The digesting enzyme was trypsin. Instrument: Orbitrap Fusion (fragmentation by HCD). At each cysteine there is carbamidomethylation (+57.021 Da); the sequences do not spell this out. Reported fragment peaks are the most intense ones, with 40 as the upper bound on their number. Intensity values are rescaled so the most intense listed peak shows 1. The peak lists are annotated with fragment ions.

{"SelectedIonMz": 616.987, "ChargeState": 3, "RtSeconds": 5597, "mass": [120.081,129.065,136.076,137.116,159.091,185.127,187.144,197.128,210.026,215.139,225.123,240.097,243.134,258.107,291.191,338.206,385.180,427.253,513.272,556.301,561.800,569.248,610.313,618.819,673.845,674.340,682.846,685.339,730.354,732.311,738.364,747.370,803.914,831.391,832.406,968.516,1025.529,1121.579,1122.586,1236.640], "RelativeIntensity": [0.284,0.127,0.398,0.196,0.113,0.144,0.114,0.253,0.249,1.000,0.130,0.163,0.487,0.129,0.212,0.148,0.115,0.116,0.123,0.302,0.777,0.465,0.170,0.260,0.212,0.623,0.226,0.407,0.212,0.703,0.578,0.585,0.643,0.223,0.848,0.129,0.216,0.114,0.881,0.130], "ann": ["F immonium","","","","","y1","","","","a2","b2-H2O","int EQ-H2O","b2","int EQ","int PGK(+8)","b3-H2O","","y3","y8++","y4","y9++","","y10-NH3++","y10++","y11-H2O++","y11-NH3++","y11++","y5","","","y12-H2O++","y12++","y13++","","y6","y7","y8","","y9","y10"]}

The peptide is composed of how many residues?
A total of 15 residues.

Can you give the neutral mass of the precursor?
Neutral mass = 3 × (m/z − 1.00728) = 1847.939 Da.

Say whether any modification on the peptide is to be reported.
Reportable modification: yes; a heavy SILAC label on K9 and a heavy SILAC label on R15.

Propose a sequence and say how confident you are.
ELLEQNPGK(+8)FEELER(+10), 99%

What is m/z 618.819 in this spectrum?
The m/z 618.819 peak is y10++, meaning the last 10 residues (NPGKFEELER), charge 2+.

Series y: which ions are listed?
y1, y3, y4, y5, y6, y7, y8, y9, y10, y11, y12 and y13.

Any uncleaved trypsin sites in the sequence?
Missed cleavages: none.